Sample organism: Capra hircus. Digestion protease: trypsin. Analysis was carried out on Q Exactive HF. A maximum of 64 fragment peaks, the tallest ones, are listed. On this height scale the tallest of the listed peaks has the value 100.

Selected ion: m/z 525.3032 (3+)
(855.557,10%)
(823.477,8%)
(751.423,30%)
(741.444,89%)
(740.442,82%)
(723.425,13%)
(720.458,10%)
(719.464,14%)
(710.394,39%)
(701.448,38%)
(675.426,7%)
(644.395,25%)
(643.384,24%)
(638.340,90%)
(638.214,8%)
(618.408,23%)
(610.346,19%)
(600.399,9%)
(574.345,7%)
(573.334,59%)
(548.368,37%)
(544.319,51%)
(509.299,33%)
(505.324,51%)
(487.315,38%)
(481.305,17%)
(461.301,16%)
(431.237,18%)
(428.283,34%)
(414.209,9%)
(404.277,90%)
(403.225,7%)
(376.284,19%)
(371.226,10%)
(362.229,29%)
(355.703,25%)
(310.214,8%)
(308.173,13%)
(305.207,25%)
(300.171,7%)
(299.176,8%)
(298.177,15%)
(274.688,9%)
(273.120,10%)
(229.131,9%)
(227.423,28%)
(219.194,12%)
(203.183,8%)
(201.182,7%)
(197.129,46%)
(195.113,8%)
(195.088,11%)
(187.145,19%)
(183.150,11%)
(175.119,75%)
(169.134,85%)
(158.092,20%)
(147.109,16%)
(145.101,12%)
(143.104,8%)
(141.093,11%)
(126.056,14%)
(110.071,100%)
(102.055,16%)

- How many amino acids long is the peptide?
  The peptide is 11 residues long.

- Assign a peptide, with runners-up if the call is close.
  [iTRAQ8plex]-GFEIIHGLLDR, probability 99%

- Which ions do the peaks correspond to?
  y1 = 175.119; y3 = 403.225; y5 = 573.334; y6 = 710.394; y6++ = 355.703; y7 = 823.477; b1 = 362.229; b2 = 509.299; b3 = 638.340; b4 = 751.423; y1-NH3 = 158.092; y2-NH3 = 273.120; a2 = 481.305; a3 = 610.346; internal IHG = 308.173; immonium E = 102.055; immonium H = 110.071

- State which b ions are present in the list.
  b1, b2, b3 and b4.

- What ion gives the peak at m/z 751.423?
  The ion at m/z 751.423 is b4, corresponding to the first 4 residues (GFEI), charge 1+.

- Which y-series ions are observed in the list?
  y1, y3, y5, y6 and y7.